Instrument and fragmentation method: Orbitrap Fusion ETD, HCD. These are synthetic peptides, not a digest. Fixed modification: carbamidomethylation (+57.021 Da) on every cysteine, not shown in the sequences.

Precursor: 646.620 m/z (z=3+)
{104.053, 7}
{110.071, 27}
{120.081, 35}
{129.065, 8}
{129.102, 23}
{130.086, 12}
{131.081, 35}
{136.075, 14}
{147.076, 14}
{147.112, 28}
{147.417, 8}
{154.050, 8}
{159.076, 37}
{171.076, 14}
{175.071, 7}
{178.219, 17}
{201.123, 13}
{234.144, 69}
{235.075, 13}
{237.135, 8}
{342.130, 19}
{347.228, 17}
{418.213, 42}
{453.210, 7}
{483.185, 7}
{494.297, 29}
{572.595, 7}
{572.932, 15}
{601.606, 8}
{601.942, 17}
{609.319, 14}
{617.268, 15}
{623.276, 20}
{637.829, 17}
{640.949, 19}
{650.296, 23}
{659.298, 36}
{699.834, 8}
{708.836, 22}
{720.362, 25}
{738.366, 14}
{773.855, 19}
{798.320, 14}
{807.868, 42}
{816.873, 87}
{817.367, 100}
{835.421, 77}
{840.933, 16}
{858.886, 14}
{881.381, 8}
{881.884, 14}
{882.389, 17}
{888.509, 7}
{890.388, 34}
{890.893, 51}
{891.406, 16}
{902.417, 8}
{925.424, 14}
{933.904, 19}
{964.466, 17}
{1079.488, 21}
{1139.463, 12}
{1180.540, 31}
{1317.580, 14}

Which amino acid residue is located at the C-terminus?
Lysine, written K.

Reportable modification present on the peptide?
Modifications to report: none.

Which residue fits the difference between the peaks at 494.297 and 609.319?
The match is aspartate (D): gap 115.022, residue mass 115.027.

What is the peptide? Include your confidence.
SSMSEVHTDEPEDFISK
How sure: 99%
Alternatives: none

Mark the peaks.
104.053 is imm M, 110.071 is imm H, 120.081 is imm F, 129.102 is y1-H2O+, 130.086 is y1-NH3+, 147.076 is a2+, 147.112 is y1+, 175.071 is b2+, 201.123 is internal IS, 234.144 is y2+, 237.135 is internal VH, 342.130 is internal DEP, 347.228 is y3+, 418.213 is y7++, 453.210 is internal SEVH, 483.185 is internal HTDE, 494.297 is y4+, 609.319 is y5+, 640.949 is precursor-NH3+++, 650.296 is y11-H2O++, 659.298 is y11++, 699.834 is y12-H2O++, 708.836 is y12++, 720.362 is y6-H2O+, 738.366 is y6+, 807.868 is y14-H2O++, 816.873 is y14++, 817.367 is y14++ M+1, 835.421 is y7+, 882.389 is y15++, 964.466 is y8+, 1079.488 is y9+, 1180.540 is y10+

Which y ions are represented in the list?
y1, y2, y3, y4, y5, y6, y7, y8, y9, y10, y11, y12, y14 and y15.

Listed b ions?
b2.

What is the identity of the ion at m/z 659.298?
m/z 659.298, ion y11++, the last 11 residues (HTDEPEDFISK), charge 2+.